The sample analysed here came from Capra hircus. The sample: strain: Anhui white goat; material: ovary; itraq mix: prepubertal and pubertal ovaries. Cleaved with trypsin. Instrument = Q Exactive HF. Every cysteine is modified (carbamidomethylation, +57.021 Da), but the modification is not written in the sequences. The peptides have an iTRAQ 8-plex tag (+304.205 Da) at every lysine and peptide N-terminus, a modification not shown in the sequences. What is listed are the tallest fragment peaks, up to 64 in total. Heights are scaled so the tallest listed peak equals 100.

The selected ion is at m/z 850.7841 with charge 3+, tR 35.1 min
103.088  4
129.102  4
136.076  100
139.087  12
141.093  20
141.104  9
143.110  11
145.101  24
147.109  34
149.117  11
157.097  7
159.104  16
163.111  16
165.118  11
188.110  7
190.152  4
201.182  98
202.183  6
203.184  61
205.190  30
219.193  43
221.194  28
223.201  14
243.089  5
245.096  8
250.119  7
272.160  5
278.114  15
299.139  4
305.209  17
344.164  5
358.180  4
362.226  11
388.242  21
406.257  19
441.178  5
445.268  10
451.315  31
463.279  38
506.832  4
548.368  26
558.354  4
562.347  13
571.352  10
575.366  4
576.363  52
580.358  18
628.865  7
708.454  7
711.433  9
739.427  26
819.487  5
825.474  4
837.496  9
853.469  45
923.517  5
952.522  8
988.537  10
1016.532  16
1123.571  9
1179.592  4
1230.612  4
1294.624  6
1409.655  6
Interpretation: TGLYNYYDDEKEK, probability 0.99
Modified residues: only the fixed ones | Formula: C94[13C]21H176N25[15N]3O36 | Explained intensity: 46% | Cleavages seen: 12 of 12 | Observed mass: 2549.330 Da | Residues whose order the peaks leave open: none
Labelled peaks: imm(Y) = 136.076 | b3 = 576.363 | b5 = 853.469 | b2 = 463.279 | y1 = 451.315 | a3 = 548.368 | b4 = 739.427 | b1 = 406.257 | y2 = 580.358 | tag ion = 305.209 | b6 = 1016.532 | internal-YN = 278.114 | y2-H2O = 562.347 | y4^2+ = 571.352 | b2-H2O = 445.268 | a6 = 988.537 | a4 = 711.433 | y5^2+ = 628.865 | internal-YN-CO = 250.119 | b9 = 1409.655 | b8 = 1294.624 | y3^2+ = 506.832 | b3-H2O = 558.354 | a5 = 825.474 | b7 = 1179.592